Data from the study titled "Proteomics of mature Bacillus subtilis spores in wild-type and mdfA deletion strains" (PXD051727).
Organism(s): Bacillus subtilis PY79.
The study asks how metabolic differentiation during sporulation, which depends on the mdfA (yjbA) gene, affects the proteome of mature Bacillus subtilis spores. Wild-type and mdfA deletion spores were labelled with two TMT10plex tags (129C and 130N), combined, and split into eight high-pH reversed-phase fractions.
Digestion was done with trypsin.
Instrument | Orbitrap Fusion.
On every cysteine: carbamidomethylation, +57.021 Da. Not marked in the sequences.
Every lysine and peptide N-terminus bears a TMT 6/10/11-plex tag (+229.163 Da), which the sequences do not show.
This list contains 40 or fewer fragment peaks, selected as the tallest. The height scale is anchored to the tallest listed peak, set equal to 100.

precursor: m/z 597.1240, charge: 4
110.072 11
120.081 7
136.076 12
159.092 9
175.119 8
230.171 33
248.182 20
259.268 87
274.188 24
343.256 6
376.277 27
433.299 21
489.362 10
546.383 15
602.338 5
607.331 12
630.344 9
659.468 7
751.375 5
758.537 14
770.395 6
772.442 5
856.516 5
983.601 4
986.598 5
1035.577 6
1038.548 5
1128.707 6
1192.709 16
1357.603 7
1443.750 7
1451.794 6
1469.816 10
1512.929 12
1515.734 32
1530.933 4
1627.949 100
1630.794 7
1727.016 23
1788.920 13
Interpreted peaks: 376.277 (y_1 +K), 433.299 (y_2 +G), 546.383 (y_3 +I), 659.468 (y_4 +I), 758.537 (y_5 +V), 630.344 (b_3 +RDE), 856.516 (b_5 +LL), 1512.929 (b_9), 1627.949 (b_10 +N[Deamidated]), 1727.016 (b_11 +V), 602.338 (internal KEN[Deamidated]), 230.171 (intact tag)
ID: RDELLGLKEN[Deamidated]VIIGK
Assignment confidence: 90%
Also possible: RDELLGLKENVIIGK with an M+1 precursor 5%
The extra dalton could be deamidation or an isotope peak.
Modified residues: deamidation on N10
Molecular formula: C99[13C]12H192N23[15N]3O30
Monoisotopic mass: 2384.4611 Da
Precursor mass error: +2.4 ppm
Share of listed intensity explained: 44%
Protein: DNA-directed RNA polymerase subunit beta' (rpoC, P37871)
Position in protein: 1155-1169
Residues whose order the peaks leave open: R1-E3, G6-E9